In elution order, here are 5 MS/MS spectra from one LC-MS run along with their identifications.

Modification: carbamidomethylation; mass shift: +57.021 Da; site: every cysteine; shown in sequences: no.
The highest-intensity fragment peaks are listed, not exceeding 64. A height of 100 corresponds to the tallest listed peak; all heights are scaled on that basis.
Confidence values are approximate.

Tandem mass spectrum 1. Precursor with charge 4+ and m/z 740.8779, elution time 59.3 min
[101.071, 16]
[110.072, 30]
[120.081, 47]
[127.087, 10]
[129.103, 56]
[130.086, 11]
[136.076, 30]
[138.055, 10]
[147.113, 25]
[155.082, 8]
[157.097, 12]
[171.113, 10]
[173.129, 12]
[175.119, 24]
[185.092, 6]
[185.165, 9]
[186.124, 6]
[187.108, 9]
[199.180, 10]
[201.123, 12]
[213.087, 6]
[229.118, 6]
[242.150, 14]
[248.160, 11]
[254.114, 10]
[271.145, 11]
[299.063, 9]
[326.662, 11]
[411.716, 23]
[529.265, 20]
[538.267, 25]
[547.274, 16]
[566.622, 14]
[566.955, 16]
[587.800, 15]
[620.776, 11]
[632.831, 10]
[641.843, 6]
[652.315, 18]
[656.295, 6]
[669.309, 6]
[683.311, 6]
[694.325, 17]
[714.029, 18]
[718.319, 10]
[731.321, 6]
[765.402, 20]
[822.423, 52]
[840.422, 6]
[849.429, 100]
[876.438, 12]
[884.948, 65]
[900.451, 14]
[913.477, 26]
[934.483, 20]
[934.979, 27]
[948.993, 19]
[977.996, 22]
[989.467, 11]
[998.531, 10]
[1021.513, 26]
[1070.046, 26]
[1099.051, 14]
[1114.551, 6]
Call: KGGHSGQLGPSSVAPSFRPEDELEHLTK
Est. probability: 0.90
Peak assignments: 147.113 y1, 248.160 y2, 849.429 y14^2, 566.622 y14^3, 884.948 y15^2, 934.483 y16^2, 977.996 y17^2, 1021.513 y18^2, 1070.046 y19^2, 186.124 b2, 652.315 b7, 326.662 b7^2, 765.402 b8, 822.423 b9, 411.716 b9^2, 547.274 b12^2, 129.103 y1-H2O, 130.086 y1-NH3, 840.422 y14-H2O^2, 876.438 y15-NH3^2, 538.267 b12-H2O^2, 587.800 b13-H2O^2, 127.087 GP-CO internal, 155.082 GP internal, 157.097 PS-CO internal, 171.113 LG internal, 185.092 PS internal, 187.108 SV internal, 242.150 QL internal, 101.071 imm Q, 110.072 imm H, 120.081 imm F, 566.955 y14^3+i, 934.979 y16^2+i

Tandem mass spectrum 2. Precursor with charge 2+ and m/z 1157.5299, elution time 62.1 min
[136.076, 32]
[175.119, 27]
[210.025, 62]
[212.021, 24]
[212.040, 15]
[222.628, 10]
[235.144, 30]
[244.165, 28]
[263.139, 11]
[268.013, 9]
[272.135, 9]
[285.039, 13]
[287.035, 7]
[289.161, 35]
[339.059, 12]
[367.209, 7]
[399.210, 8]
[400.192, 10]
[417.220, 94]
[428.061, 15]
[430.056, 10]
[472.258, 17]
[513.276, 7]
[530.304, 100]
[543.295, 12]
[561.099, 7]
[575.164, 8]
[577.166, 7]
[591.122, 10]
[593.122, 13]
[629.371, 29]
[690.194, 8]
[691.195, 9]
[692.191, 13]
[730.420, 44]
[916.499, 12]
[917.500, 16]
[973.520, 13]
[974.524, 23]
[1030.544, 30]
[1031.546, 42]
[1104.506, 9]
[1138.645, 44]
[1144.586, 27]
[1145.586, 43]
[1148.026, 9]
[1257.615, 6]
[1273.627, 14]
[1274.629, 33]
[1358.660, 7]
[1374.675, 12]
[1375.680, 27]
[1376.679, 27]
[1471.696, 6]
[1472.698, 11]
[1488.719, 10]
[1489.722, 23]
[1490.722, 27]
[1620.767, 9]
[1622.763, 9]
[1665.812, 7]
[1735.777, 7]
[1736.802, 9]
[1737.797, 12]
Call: RVYCDMNTENGGWTVIQNR picked at isotope +1
Est. probability: 0.90
Peak assignments: 175.119 y1, 289.161 y2, 417.220 y3, 530.304 y4, 629.371 y5, 730.420 y6, 916.499 y7, 973.520 y8, 1030.544 y9, 1144.586 y10, 1273.627 y11, 1374.675 y12, 1488.719 y13, 272.135 y2-NH3, 399.210 y3-H2O, 400.192 y3-NH3, 513.276 y4-NH3, 1471.696 y13-NH3, 1148.026 parent-H2O^2, 235.144 VY-CO internal, 263.139 VY internal, 136.076 imm Y, 917.500 y7+i, 974.524 y8+i, 1031.546 y9+i, 1145.586 y10+i, 1274.629 y11+i, 1375.680 y12+i, 1376.679 y12+2i, 1472.698 y13-NH3+i, 1489.722 y13+i, 1490.722 y13+2i

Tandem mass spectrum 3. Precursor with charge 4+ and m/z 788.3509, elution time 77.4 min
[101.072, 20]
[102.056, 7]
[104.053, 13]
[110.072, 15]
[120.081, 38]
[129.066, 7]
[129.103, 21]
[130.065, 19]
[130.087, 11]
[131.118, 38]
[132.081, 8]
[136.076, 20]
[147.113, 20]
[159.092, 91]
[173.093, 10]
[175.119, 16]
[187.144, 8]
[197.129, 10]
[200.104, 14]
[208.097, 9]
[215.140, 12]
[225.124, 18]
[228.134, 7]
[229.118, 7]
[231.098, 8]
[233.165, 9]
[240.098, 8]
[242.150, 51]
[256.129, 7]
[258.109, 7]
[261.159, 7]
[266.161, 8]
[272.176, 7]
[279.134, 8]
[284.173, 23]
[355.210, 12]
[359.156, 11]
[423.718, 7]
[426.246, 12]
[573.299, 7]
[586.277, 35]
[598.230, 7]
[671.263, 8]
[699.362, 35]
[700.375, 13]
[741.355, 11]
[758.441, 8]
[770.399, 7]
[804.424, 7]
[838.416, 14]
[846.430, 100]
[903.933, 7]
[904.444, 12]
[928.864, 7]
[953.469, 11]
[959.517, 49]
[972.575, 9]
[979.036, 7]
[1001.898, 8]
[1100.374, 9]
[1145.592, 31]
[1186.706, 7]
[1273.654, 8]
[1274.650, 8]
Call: QSECHPDTCTQMTATEQWIFLCAAHK
Est. probability: 0.90
Peak assignments: 147.113 y1, 284.173 y2, 355.210 y3, 426.246 y4, 586.277 y5, 699.362 y6, 846.430 y7, 423.718 y7^2, 959.517 y8, 1145.592 y9, 573.299 y9^2, 1273.654 y10, 838.416 y14^2, 903.933 y15^2, 129.103 y1-H2O, 130.087 y1-NH3, 266.161 y2-H2O, 101.072 a1, 173.093 TA internal, 231.098 TE internal, 233.165 IF-CO internal, 240.098 EQ-H2O internal, 258.109 EQ internal, 261.159 IF internal, 359.156 TEQ internal, 102.056 imm E, 104.053 imm M, 110.072 imm H, 120.081 imm F, 159.092 imm W, 1274.650 y10+i

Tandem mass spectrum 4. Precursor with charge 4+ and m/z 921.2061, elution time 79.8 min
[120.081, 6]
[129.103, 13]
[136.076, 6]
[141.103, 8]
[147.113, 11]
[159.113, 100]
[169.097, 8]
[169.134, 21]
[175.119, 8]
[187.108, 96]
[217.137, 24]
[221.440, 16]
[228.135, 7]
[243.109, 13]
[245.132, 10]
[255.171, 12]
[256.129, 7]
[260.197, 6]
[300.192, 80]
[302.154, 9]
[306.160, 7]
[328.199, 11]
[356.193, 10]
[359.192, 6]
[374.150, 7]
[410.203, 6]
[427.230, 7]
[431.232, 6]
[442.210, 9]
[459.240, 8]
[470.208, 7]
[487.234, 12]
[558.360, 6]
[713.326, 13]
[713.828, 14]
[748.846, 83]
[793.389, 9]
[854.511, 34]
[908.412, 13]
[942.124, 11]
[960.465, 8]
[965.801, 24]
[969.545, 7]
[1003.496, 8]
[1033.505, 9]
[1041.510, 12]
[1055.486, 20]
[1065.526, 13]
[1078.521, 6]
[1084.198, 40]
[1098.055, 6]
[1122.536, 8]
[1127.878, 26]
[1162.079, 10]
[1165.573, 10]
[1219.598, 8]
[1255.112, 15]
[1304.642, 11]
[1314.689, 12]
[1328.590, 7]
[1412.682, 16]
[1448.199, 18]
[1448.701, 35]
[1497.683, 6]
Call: SVLMGANIASEVADEKFCETTIGCKDPAQGQLLK picked at isotope +1
Est. probability: 0.90
Peak assignments: 147.113 y1, 260.197 y2, 558.360 y5, 854.511 y8, 969.545 y9, 1314.689 y12, 1033.505 y18^2, 1162.079 y20^2, 1219.598 y21^2, 1255.112 y22^2, 1304.642 y23^2, 1412.682 y25^2, 942.124 y25^3, 1448.199 y26^2, 965.801 y26^3, 1003.496 y27^3, 1041.510 y28^3, 1084.198 y30^3, 1127.878 y31^3, 1165.573 y32^3, 187.108 b2, 300.192 b3, 431.232 b4, 129.103 y1-H2O, 169.097 b2-H2O, 159.113 a2, 217.137 LM-CO internal, 228.135 NI internal, 243.109 GAN internal, 245.132 LM internal, 302.154 LMG internal, 356.193 GANI internal, 374.150 MGAN internal, 427.230 QGQL internal, 459.240 IGCK internal, 120.081 imm F, 1448.701 y26^2+i

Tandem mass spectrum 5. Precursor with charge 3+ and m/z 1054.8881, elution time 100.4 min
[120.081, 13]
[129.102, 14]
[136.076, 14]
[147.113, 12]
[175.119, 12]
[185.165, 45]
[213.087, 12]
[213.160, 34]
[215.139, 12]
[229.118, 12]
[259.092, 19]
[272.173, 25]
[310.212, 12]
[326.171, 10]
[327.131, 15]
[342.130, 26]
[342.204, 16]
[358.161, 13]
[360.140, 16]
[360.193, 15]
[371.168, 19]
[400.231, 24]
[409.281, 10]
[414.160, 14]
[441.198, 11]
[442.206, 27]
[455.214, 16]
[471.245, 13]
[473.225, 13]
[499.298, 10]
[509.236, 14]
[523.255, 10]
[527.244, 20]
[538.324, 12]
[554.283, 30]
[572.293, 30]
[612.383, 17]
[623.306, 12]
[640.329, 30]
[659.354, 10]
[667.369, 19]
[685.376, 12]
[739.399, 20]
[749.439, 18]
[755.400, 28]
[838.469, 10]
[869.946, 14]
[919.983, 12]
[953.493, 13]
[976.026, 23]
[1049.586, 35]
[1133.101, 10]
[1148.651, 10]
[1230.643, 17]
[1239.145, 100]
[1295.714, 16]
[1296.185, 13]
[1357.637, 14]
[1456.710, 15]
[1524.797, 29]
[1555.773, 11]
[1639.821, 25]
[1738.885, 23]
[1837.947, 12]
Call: LVEETLPDNSILVVDGGDFVGTAAHLVQPR picked at isotope +1
Est. probability: 0.90
Peak assignments: 175.119 y1, 272.173 y2, 400.231 y3, 499.298 y4, 612.383 y5, 749.439 y6, 1049.586 y10, 1148.651 y11, 1295.714 y12, 1524.797 y15, 1639.821 y16, 1738.885 y17, 869.946 y17^2, 1837.947 y18, 976.026 y19^2, 1133.101 y22^2, 1239.145 y24^2, 213.160 b2, 342.204 b3, 471.245 b4, 572.293 b5, 685.376 b6, 554.283 b5-H2O, 667.369 b6-H2O, 185.165 a2, 213.087 PD internal, 215.139 TL internal, 229.118 VE internal, 259.092 EE internal, 326.171 LPD internal, 327.131 PDN internal, 342.130 EET-H2O internal, 358.161 VEE internal, 360.140 EET internal, 414.160 PDNS internal, 473.225 EETL internal, 527.244 PDNSI internal, 640.329 PDNSIL internal, 120.081 imm F

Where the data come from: Origin (species): Homo sapiens. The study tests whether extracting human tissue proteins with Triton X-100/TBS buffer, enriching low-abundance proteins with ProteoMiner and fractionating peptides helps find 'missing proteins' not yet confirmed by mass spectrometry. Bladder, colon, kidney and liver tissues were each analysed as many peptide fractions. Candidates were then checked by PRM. Experimental condition: material: kidney tissue; method: LC-MS/MS, Q Exactive HF. Fragmented using HCD.